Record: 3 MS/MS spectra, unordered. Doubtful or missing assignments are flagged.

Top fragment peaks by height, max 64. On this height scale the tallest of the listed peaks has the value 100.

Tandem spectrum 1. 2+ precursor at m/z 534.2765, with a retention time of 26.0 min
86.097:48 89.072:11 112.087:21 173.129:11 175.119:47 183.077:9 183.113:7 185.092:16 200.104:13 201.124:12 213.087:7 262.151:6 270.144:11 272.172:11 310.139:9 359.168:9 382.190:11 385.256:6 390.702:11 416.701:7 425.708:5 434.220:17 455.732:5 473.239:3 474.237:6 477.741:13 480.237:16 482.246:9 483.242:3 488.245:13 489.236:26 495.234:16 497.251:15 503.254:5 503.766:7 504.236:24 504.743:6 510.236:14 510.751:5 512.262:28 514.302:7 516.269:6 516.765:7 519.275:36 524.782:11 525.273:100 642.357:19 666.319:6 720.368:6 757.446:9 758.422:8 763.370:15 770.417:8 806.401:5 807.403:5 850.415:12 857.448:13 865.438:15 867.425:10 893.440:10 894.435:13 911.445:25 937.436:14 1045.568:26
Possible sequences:
1. SLKEEGVQR, carrying a sodium ion in place of a proton (+21.982 Da) at an undetermined site (0.90)
Ion assignments:
* 86.097 = imm(L/I)
* 112.087 = imm(R-NH3)
* 173.129 = a2+
* 175.119 = y1+
* 183.113 = b2-H2O+
* 201.124 = b2+
* 425.708 = y7-NH3++
* 434.220 = y7++
* 480.237 = b4+
* 482.246 = y8-NH3++
* 525.273 = precursor-H2O++
* 666.319 = b6+
* 850.415 = y7-NH3+
* 865.438 = a8+
* 867.425 = y7+
* 893.440 = b8+

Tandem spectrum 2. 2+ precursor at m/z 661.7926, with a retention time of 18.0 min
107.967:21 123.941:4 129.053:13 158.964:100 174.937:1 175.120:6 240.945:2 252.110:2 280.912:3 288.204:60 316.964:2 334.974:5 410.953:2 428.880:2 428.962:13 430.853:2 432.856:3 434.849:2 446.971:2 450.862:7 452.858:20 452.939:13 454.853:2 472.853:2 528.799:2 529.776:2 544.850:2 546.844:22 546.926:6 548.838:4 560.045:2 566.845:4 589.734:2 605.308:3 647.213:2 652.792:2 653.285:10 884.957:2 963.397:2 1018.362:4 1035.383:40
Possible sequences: unidentified

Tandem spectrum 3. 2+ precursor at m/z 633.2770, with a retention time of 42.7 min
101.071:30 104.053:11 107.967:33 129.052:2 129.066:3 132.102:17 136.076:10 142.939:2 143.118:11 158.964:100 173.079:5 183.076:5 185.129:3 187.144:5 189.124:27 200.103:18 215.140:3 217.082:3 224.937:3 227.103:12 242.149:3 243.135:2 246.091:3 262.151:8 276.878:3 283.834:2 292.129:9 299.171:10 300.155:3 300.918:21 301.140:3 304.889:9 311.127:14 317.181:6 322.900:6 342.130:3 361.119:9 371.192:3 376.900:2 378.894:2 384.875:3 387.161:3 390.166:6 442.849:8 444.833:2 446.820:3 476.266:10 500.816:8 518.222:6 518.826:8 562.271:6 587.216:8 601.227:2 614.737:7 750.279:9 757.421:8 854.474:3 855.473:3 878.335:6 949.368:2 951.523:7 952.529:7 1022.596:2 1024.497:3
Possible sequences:
1. MNDPEYQAQGL (0.99)
Ion assignments:
* 101.071 = imm(Q)
* 104.053 = imm(M)
* 132.102 = y1+
* 136.076 = imm(Y)
* 189.124 = y2+
* 246.091 = b2+
* 299.171 = y3-H2O+
* 300.155 = y3-NH3+
* 317.181 = y3+
* 342.130 = int DPE
* 361.119 = b3+
* 371.192 = y4-NH3+
* 390.166 = int PEY
* 518.222 = int PEYQ
* 587.216 = b5+
* 750.279 = b6+
* 878.335 = b7+
* 949.368 = b8+

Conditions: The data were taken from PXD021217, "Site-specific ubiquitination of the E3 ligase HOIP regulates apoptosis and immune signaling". Material from Homo sapiens was analysed. The study asks how site-specific ubiquitination of the LUBAC catalytic subunit HOIP regulates TNF-induced NF-kB signalling and apoptosis. For mass spectrometry, Myc-HOIP was expressed in HEK293T cells with or without OTULIN (wild type or catalytically inactive C129A), linear-ubiquitinated proteins were pulled down with a GST-linear TUBE, and gel regions at and above the HOIP band were digested to map HOIP ubiquitination sites. Sample conditions: strain: HEK293T; material: cells; extract: GST-linear TUBE pulldown, in-gel tryptic digest. Digestion was done with trypsin. Setup: Q Exactive, HCD.